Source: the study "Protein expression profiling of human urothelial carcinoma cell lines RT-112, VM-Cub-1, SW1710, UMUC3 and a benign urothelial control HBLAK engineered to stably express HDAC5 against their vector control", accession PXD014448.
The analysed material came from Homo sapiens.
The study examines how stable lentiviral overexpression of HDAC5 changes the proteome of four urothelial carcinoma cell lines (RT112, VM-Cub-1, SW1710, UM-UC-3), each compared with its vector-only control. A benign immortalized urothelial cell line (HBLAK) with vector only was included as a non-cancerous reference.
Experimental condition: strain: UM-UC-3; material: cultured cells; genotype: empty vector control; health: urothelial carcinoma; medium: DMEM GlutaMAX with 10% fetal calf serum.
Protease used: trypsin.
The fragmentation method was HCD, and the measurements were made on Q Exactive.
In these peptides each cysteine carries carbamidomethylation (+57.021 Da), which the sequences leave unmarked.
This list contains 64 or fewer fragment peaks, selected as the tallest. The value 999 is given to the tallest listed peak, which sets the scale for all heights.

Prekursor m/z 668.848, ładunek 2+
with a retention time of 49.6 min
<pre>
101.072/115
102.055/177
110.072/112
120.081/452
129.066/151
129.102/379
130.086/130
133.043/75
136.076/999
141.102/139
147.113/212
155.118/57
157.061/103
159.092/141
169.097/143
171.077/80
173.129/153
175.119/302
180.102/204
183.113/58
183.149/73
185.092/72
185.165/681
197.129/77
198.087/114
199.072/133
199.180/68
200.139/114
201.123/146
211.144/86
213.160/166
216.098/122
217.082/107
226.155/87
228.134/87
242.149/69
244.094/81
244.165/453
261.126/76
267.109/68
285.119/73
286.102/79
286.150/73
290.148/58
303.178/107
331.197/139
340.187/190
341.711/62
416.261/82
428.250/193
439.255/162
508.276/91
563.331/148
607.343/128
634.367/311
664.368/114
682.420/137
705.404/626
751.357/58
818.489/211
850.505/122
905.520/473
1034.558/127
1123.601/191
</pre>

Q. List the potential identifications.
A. AGSSESIAAFIQR
Probability: 99%

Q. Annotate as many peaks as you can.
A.
y(1)	175.119
y(2)	303.178
y(3)	416.261
y(4)	563.331
y(5)	634.367
y(6)	705.404
y(7)	818.489
y(8)	905.520
y(9)	1034.558
b(2)	129.066
b(3)	216.098
y(2)-NH3	286.150
b(3)-H2O	198.087
b(4)-H2O	285.119
a(2)	101.072
AAF internal	290.148
E immonium	102.055
F immonium	120.081